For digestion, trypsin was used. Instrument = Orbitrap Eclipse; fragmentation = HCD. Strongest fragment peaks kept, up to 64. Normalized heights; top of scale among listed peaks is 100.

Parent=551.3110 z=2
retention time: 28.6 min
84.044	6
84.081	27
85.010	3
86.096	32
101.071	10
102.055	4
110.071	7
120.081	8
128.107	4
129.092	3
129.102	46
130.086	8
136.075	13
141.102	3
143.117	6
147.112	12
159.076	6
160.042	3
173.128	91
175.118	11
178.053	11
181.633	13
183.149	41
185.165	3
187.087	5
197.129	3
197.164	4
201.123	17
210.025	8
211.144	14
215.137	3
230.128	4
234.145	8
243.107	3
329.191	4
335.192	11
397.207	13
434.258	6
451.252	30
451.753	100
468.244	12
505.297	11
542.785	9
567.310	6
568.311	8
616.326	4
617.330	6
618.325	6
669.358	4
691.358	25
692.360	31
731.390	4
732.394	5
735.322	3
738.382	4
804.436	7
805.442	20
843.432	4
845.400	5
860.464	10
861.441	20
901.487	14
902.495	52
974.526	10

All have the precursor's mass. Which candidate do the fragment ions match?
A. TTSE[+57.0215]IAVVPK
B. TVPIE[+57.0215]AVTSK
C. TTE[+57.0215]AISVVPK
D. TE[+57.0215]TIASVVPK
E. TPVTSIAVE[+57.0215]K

Best fit: B

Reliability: 90%
Fragment matches:
a2+ 173.128
y1-H2O+ 129.102
immonium L/I 86.096
y8++ 451.252
immonium K-NH3 84.081
y6+ 691.358
b2+ 201.123
y8+ 901.487
int(PIE[+57.0215]) 397.207
int(PIE[+57.0215]A) 468.244
y1+ 147.112
y3+ 335.192
y5+ 505.297
y1-NH3+ 130.086
y2+ 234.145
y7+ 804.436
y4+ 434.258
int(PIE[+57.0215]AV) 567.310